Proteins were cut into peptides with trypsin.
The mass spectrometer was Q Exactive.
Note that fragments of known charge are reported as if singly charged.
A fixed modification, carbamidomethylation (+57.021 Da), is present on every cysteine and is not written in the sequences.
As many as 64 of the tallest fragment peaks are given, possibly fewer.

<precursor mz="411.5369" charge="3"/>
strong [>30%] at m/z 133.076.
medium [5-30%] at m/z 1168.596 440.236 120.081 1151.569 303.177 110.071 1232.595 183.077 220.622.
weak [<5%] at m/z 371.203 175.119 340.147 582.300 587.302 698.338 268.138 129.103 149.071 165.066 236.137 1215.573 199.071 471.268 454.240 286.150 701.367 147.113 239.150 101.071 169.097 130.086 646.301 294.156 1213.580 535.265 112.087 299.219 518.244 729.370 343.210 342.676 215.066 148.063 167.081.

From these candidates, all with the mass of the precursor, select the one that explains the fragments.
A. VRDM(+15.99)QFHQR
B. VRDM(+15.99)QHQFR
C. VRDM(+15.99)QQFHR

Answer: A
Ion matches (b and y): 9 for A, 6 for B and 6 for C.

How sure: 0.99
Peak identities: 101.07 Q immonium; 110.07 H immonium; 112.09 R-NH3 immonium; 120.08 b2-NH3(2+); 175.12 y1; 220.62 y3(2+); 239.15 b2-NH3; 286.15 y2-NH3; 294.16 y4(2+); 303.18 y2; 343.21 a3; 371.20 b3; 440.24 y3; 454.24 b4-CH4SO; 518.24 b4; 582.30 b5-CH4SO; 587.30 y4; 646.30 b5; 698.34 y5-NH3; 729.37 b6-CH4SO; 1232.60 precursor